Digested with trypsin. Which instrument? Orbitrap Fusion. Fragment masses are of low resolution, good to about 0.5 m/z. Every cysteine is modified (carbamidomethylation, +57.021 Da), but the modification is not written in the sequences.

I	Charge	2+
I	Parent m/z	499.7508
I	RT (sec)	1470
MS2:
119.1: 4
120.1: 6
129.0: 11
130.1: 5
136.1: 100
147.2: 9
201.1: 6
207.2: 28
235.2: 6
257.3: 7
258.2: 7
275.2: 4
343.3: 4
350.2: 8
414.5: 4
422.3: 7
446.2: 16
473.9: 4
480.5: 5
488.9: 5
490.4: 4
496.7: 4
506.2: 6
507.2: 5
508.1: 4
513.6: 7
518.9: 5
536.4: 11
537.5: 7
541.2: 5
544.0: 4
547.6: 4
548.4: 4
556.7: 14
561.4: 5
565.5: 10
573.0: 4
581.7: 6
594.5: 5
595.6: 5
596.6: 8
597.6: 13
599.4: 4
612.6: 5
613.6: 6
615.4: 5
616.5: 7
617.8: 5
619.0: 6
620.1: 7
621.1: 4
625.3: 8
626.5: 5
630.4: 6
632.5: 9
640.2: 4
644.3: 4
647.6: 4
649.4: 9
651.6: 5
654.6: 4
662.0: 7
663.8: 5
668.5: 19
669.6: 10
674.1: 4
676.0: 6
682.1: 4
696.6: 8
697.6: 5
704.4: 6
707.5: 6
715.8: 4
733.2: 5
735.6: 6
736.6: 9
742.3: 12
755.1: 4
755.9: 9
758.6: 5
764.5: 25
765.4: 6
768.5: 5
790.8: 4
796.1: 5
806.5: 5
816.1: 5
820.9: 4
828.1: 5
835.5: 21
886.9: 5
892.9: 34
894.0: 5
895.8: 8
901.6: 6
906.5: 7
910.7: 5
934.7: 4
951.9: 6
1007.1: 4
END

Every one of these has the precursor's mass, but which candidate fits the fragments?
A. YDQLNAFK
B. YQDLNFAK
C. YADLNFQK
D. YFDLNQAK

Chosen: C (YADLNFQK). Count of matched b and y ions: 2 for A, 3 for B, 9 for C and 3 for D.

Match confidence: confident, 99%
What each peak is: {"120.1": "imm(F)", "147.2": "y1", "207.2": "a2", "235.2": "b2", "257.3": "y2-H2O", "258.2": "y2-NH3", "275.2": "y2", "350.2": "b3", "422.3": "y3", "536.4": "y4", "649.4": "y5", "764.5": "y6", "765.4": "y6 13C", "835.5": "y7"}